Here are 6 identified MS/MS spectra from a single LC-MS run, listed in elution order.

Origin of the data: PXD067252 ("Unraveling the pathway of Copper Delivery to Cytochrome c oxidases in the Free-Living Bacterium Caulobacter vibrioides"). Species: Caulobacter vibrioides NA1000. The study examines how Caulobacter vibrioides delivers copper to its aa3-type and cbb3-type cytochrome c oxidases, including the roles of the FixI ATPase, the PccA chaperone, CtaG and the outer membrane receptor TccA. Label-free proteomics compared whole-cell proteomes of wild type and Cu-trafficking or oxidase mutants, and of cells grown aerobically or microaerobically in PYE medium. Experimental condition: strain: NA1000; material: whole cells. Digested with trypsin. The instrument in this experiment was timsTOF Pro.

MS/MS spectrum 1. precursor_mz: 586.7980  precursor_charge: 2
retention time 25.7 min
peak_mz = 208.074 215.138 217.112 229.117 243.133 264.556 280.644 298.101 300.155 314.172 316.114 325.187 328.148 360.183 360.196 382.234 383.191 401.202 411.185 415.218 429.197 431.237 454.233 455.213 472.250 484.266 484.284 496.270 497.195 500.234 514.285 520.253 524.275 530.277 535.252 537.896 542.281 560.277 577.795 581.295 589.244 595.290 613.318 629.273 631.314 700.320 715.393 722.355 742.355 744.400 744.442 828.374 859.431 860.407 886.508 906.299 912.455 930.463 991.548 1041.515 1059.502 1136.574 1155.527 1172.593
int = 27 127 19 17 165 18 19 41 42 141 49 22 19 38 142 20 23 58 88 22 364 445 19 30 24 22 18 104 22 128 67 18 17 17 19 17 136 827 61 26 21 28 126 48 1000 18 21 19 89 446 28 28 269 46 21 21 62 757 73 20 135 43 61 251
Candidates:
1. LEADLAEAGAGR, probability 99%
Interpreted peaks:
215.138: a2
229.117: internal-DL
243.133: b2
280.644: y6++
298.101: internal-EAD-H2O
300.155: internal-ADL
314.172: b3
316.114: internal-EAD
360.196: y4
401.202: a4
411.185: b4-H2O
429.197: b4
431.237: y5
514.285: a5
524.275: b5-H2O
542.281: b5
560.277: y6
577.795: precursor-H2O++
613.318: b6
631.314: y7
742.355: b7
744.400: y8
859.431: y9
912.455: y10-H2O
930.463: y10
1059.502: y11
1172.593: precursor

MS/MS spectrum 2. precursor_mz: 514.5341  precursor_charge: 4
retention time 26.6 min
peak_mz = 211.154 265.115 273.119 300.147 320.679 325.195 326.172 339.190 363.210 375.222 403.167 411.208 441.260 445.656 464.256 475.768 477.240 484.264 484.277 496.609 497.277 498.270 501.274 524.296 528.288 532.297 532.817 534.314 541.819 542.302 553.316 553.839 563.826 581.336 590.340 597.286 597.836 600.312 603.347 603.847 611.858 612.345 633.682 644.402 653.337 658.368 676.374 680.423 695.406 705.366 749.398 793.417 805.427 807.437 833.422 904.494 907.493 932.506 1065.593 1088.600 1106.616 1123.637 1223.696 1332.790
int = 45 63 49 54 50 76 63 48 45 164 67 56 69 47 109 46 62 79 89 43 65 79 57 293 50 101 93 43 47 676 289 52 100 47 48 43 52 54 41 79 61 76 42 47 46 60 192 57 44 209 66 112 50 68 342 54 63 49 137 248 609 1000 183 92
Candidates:
1. RVGGATYQVPVEVRPDRR, probability 90%
Interpreted peaks:
326.172: internal-PVE
375.222: y9+++
441.260: b5
464.256: y7++
524.296: b6-H2O
542.302: b6
553.316: y9-H2O++
603.347: y10-NH3++
611.858: y10++
633.682: y17+++
705.366: b7
833.422: b8
932.506: b9
1106.616: y9-NH3
1123.637: y9

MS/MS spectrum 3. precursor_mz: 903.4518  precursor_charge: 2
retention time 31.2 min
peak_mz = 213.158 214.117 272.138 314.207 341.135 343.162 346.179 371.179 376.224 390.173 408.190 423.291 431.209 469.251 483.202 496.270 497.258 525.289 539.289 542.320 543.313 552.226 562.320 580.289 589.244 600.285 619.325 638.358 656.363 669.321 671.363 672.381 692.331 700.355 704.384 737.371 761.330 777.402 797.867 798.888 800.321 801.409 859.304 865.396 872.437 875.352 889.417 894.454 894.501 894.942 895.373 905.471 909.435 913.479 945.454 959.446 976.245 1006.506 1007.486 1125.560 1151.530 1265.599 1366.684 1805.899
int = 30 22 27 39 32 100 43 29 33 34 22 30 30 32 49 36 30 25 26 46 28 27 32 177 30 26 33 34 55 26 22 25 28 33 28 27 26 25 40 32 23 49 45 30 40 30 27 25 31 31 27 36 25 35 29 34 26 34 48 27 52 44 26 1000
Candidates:
1. LVTIDEEPLDTPHNGR, probability 90%
Interpreted peaks:
213.158: b2
314.207: b3
346.179: y3
542.320: b5
580.289: y5
671.363: b6
894.454: precursor-H2O++
894.942: precursor-NH3++
1006.506: y9
1125.560: b10
1805.899: precursor

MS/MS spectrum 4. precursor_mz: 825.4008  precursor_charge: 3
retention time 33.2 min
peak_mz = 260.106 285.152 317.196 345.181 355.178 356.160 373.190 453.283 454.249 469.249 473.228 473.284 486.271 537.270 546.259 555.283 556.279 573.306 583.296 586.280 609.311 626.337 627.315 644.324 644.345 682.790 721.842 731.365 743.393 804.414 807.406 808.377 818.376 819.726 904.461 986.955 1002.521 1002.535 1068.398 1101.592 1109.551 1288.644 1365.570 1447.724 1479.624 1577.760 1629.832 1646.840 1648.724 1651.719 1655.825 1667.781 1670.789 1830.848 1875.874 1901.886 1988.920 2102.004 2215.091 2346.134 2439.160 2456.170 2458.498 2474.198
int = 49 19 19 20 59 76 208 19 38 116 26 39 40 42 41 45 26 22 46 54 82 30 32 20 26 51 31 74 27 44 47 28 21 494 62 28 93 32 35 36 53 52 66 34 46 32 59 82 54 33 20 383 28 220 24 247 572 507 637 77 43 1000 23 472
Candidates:
1. QMLLSAYPQRDPETNFEHAAR, probability 99%
Interpreted peaks:
260.106: b2
317.196: y3
355.178: b3-H2O
356.160: b3-NH3
373.190: b3
454.249: y4
469.249: b4-NH3
473.228: y8++
486.271: b4
556.279: b5-NH3
573.306: b5
583.296: y5
586.280: y10++
626.337: b6-H2O
627.315: b6-NH3
644.345: b6
721.842: y12++
807.406: b7
819.726: precursor-NH3+++
904.461: b8
1667.781: y14
1830.848: y15
1901.886: y16
1988.920: y17
2102.004: y18
2215.091: y19
2346.134: y20
2474.198: precursor

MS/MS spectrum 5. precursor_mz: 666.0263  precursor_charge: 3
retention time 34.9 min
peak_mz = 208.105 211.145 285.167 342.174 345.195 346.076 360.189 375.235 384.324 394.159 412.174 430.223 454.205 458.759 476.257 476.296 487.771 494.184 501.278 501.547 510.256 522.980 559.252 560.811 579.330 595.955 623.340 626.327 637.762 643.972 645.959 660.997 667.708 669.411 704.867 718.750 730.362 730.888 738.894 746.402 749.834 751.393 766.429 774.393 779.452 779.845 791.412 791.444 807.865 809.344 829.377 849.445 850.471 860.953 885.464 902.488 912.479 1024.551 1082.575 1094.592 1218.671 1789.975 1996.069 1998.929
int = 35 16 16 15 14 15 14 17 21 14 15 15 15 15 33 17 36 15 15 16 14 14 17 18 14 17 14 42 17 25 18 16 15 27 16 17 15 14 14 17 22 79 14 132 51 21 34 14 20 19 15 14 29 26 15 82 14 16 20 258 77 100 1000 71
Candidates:
1. RQPGSTFKPFVYAAAVEK, probability 90%
Interpreted peaks:
285.167: b2
623.340: b11++
704.867: b12++
751.393: y7
774.393: b7
850.471: y8
860.953: b16++
885.464: b8-NH3
902.488: b8
1094.592: y10
1996.069: precursor

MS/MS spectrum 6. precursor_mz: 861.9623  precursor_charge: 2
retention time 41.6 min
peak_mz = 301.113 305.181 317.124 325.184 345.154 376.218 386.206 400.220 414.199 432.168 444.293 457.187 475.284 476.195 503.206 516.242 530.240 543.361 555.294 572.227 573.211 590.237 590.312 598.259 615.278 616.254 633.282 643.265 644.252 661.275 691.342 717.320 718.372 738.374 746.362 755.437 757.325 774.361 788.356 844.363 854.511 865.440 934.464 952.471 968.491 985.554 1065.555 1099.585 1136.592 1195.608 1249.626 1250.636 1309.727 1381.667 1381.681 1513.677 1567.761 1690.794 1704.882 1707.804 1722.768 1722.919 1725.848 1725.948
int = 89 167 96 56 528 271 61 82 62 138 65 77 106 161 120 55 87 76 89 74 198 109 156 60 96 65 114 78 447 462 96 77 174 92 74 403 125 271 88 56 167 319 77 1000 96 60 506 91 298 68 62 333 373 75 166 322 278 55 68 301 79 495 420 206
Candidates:
1. IDGGAPLNMVPDVAVVR, probability 99%
Interpreted peaks:
386.206: a5
414.199: b5
444.293: y4
543.361: y5
738.374: b8
755.437: y7
854.511: y8
968.491: b10
985.554: y9
1065.555: b11
1099.585: y10
1309.727: y12
1722.919: precursor